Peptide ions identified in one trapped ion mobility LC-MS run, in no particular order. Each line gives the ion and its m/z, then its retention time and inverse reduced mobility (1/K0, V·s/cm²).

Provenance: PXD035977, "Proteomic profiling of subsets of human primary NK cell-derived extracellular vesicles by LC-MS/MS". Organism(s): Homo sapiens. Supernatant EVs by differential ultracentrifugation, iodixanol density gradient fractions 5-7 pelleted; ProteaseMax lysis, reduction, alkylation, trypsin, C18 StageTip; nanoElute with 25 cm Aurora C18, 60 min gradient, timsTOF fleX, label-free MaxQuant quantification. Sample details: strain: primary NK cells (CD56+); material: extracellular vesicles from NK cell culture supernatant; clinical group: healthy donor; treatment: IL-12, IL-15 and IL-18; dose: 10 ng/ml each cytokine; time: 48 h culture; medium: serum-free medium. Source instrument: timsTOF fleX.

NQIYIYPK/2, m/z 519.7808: 18.8 min, 1/K0 0.878
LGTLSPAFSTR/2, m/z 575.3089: 23.6 min, 1/K0 0.868
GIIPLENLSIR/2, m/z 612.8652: 41.2 min, 1/K0 0.912
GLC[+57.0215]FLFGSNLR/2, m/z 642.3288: 42.5 min, 1/K0 0.943
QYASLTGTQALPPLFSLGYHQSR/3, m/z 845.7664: 44.5 min, 1/K0 1.068
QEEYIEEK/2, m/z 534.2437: 9.8 min, 1/K0 0.868
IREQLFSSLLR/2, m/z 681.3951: 31.0 min, 1/K0 1.006
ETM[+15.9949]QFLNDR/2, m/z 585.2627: 12.2 min, 1/K0 0.881
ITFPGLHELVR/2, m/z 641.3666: 32.7 min, 1/K0 0.972
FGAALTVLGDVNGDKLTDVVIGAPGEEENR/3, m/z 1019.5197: 49.1 min, 1/K0 1.031
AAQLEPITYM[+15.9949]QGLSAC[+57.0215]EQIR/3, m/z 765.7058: 31.6 min, 1/K0 0.997
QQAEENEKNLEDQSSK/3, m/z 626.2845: 8.0 min, 1/K0 0.870
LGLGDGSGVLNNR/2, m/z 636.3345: 24.1 min, 1/K0 0.919
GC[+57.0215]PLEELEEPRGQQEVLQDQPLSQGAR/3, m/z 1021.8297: 32.3 min, 1/K0 1.096
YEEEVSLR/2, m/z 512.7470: 10.0 min, 1/K0 0.862
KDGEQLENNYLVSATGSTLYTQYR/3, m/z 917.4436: 33.0 min, 1/K0 1.126
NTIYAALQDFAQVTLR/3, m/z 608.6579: 56.5 min, 1/K0 0.867
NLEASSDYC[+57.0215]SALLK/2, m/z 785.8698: 26.8 min, 1/K0 1.031
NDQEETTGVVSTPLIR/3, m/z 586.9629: 27.3 min, 1/K0 0.891
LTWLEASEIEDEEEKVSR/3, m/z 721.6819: 34.6 min, 1/K0 0.963
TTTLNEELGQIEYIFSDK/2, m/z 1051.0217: 55.8 min, 1/K0 1.204
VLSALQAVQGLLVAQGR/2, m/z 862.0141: 53.7 min, 1/K0 1.095
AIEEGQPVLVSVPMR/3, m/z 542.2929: 32.3 min, 1/K0 0.862
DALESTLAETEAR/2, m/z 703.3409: 26.9 min, 1/K0 0.959
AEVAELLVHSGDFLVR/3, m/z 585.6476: 43.1 min, 1/K0 0.859
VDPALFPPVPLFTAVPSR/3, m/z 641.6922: 57.6 min, 1/K0 0.853
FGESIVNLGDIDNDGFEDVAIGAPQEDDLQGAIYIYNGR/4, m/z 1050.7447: 58.1 min, 1/K0 1.184
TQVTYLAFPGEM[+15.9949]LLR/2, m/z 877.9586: 46.4 min, 1/K0 1.099
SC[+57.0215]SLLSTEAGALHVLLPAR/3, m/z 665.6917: 45.1 min, 1/K0 0.951
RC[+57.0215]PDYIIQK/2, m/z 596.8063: 11.0 min, 1/K0 0.903
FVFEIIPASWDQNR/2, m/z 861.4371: 51.8 min, 1/K0 1.089
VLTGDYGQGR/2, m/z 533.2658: 10.6 min, 1/K0 0.864
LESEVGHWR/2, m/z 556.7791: 11.8 min, 1/K0 0.886
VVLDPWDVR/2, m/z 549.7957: 33.4 min, 1/K0 0.877
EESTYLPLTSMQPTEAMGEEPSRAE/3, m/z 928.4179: 39.4 min, 1/K0 0.970
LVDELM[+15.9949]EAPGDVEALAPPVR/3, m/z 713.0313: 40.9 min, 1/K0 0.988
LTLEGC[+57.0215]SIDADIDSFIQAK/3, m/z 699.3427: 51.2 min, 1/K0 0.942
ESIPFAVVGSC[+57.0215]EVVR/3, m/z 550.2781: 37.0 min, 1/K0 0.872
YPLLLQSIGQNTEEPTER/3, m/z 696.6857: 37.1 min, 1/K0 0.881
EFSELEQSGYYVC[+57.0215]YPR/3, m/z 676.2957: 33.4 min, 1/K0 0.926
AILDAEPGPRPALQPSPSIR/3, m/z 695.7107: 27.2 min, 1/K0 0.870
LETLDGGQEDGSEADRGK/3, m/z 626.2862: 10.7 min, 1/K0 0.871
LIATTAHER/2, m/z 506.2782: 7.6 min, 1/K0 0.857
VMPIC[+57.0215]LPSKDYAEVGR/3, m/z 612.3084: 28.9 min, 1/K0 0.870
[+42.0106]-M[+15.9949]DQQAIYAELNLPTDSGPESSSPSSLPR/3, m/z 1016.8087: 46.6 min, 1/K0 1.039
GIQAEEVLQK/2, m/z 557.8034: 17.9 min, 1/K0 0.883
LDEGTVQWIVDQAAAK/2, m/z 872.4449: 43.8 min, 1/K0 1.080
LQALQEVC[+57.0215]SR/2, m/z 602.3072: 17.4 min, 1/K0 0.887
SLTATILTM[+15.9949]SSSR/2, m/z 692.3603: 30.8 min, 1/K0 0.984
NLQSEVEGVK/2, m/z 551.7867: 16.1 min, 1/K0 0.858
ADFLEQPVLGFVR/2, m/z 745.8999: 47.3 min, 1/K0 1.004
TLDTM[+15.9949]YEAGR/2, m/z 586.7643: 11.5 min, 1/K0 0.878
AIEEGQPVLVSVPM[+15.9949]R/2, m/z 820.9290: 27.3 min, 1/K0 1.026
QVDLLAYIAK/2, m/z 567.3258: 41.4 min, 1/K0 0.896
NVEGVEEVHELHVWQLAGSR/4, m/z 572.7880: 30.8 min, 1/K0 0.870